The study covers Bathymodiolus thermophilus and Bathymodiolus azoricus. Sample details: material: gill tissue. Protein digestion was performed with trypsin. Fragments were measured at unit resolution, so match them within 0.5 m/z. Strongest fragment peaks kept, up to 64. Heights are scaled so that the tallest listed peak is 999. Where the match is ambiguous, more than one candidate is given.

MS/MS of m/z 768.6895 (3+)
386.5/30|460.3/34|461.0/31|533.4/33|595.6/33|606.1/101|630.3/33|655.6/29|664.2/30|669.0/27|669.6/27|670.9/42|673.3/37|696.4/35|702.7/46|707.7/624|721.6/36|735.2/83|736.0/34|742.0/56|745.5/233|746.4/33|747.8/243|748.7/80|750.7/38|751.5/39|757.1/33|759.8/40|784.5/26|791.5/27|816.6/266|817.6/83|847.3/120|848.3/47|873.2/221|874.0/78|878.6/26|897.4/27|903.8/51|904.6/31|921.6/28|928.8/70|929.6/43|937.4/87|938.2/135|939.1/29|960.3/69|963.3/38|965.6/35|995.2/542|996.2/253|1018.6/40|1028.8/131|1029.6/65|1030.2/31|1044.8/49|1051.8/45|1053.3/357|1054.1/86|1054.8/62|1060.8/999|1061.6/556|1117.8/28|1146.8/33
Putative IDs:
- ALMDELYEEYKKEEM[+15.9949]PNR	very high, 99%
Formula: C99H154N24O35S2 | Precursor error: +0.7 ppm | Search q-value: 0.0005 | Order taken from the database: D4-E5, Y10-E14, M15-R18
Ions assigned:
386.5/30 "none"|460.3/34 "none"|461.0/31 "none"|533.4/33 "y4"|595.6/33 "none"|606.1/101 "y9 2+"|630.3/33 "none"|655.6/29 "none"|664.2/30 "none"|669.0/27 "none"|669.6/27 "none"|670.9/42 "none"|673.3/37 "b6"|696.4/35 "none"|702.7/46 "none"|707.7/624 "y16 3+"|721.6/36 "none"|735.2/83 "y11 2+"|736.0/34 "none"|742.0/56 "none"|745.5/233 "y17 3+"|746.4/33 "none"|747.8/243 "none"|748.7/80 "none"|750.7/38 "none"|751.5/39 "none"|757.1/33 "none"|759.8/40 "none"|784.5/26 "none"|791.5/27 "none"|816.6/266 "y12 2+"|817.6/83 "none"|847.3/120 "none"|848.3/47 "none"|873.2/221 "y13 2+"|874.0/78 "none"|878.6/26 "none"|897.4/27 "none"|903.8/51 "none"|904.6/31 "none"|921.6/28 "none"|928.8/70 "none"|929.6/43 "none"|937.4/87 "y14 2+ or a8"|938.2/135 "none"|939.1/29 "none"|960.3/69 "none"|963.3/38 "none"|965.6/35 "b8"|995.2/542 "y15 2+"|996.2/253 "none"|1018.6/40 "none"|1028.8/131 "none"|1029.6/65 "none"|1030.2/31 "none"|1044.8/49 "none"|1051.8/45 "none"|1053.3/357 "none"|1054.1/86 "none"|1054.8/62 "none"|1060.8/999 "y16 2+"|1061.6/556 "none"|1117.8/28 "none"|1146.8/33 "none"